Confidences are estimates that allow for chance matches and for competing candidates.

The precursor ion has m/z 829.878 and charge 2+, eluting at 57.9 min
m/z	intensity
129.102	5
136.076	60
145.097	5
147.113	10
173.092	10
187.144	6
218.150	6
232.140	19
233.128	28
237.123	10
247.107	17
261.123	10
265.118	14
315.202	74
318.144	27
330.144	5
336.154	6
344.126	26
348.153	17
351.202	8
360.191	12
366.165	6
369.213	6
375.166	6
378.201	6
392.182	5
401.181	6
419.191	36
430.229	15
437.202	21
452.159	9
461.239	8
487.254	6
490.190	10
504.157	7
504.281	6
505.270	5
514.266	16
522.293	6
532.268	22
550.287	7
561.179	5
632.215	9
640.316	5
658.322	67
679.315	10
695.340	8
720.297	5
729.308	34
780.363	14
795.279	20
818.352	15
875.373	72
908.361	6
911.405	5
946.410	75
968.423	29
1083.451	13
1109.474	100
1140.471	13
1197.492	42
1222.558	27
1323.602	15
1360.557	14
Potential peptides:
1) ATYTLYAGC(cam)PMDPAK (prob. 99%)
Monoisotopic mass: 1657.7480 Da
Matched intensity: 67%
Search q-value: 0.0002
Neutral mass: 1657.741 Da
Peak labels:
mz,ion
129.102,y1-H2O
136.076,imm. Y
145.097,a2
147.113,y1
173.092,b2
218.150,y2
237.123,int(TY-CO)
247.107,int(TY-H2O)
265.118,int(TY)
315.202,y3
318.144,b3-H2O
336.154,b3
344.126,int(PMD)
348.153,int(TYT-H2O)
360.191,int(YTL-H2O)
366.165,int(TYT)
378.201,int(YTL)
419.191,b4-H2O
430.229,y4
437.202,b4
452.159,int(YAGC(cam))
504.157,int(C(cam)PMD)
522.293,a5
550.287,b5
640.316,y6-H2O
658.322,y6
695.340,b6-H2O
818.352,y7
875.373,y8
946.410,y9
1109.474,y10
1222.558,y11
1323.602,y12

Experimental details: The sample was taken from Segatella baroniae B14. The sample: strain: B14; material: cells; medium: M2-B. Cleaved with trypsin. Which instrument and fragmentation? Q Exactive HF and HCD.